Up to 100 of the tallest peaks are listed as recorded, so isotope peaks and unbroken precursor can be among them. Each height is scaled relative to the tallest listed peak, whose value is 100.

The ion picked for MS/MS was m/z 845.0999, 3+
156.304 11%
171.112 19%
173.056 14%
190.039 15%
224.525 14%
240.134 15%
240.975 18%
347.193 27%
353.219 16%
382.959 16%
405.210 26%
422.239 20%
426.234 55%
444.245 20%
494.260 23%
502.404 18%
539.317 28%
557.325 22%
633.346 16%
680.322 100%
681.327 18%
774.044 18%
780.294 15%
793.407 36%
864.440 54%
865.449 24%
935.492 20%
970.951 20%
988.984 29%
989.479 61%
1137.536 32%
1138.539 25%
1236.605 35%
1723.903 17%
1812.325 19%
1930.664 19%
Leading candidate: GISVSLPSAGGASGGVVDSAALGEFAEK (fairly confident, 90%)
Molecular formula: C109H177N29O40 | Monoisotopic mass: 2532.2708 Da | Intensity explained: 69% | Cleavages seen: 11 of 27 | Organism: Mycolicibacterium smegmatis | Neutral mass: 2532.278 Da
Interpreted peaks: y3 at 347.193, y4 at 494.260, y6 at 680.322, y7 at 793.407, y8 at 864.440, y9 at 935.492, y11 at 1137.536, y12 at 1236.605, y22(2+) at 988.984, b2 at 171.112, b5 at 444.245, b6 at 557.325, b3-18 at 240.134, b5-18 at 426.234, b6-18 at 539.317, y6+i at 681.327, y8+i at 865.449, y22(2+)+i at 989.479, y11+i at 1138.539

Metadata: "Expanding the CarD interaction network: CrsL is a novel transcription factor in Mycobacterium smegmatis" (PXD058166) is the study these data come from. Origin (species): Mycolicibacterium smegmatis. Sample conditions: material: cells; genotype: ApeB-FLAG; treatment: anhydrotetracycline induction; dose: 10 ng/mL anhydrotetracycline; time: exponential phase (6 h); medium: Middlebrook 7H9 with 0.2% glycerol and 0.05% Tween 80; extract: anti-FLAG immunoprecipitation eluate. Enzyme used for proteolysis: trypsin. Instrument: Orbitrap Fusion Lumos, HCD.